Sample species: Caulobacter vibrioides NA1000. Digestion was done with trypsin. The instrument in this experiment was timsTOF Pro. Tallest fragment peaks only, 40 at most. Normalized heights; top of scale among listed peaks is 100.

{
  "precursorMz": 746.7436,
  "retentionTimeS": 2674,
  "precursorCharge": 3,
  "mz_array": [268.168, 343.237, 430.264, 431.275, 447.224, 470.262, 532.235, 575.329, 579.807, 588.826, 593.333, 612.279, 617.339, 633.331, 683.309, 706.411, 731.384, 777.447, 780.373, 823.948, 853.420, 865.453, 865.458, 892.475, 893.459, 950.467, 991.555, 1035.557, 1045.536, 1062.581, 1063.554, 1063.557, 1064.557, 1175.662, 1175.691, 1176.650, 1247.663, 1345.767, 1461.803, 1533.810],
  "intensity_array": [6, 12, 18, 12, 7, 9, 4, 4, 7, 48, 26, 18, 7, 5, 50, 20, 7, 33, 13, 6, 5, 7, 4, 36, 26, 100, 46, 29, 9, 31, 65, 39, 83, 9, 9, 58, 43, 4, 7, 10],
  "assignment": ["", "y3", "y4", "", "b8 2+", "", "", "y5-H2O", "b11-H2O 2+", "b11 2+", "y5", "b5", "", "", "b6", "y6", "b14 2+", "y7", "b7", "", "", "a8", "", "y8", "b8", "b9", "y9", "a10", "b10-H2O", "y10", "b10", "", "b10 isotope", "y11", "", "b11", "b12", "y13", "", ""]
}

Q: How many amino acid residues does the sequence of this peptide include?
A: 21 residues in total.

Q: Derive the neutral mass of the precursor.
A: The expression (m/z − 1.00728) × 3 evaluates to 2237.209 Da.

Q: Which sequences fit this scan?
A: NRPEDAPIGLIAVDALYSPVK
Conf.: firm, 99%

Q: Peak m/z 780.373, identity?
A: The peak at m/z 780.373 is the ion b7, which here means the first 7 residues (NRPEDAP), charge 1+.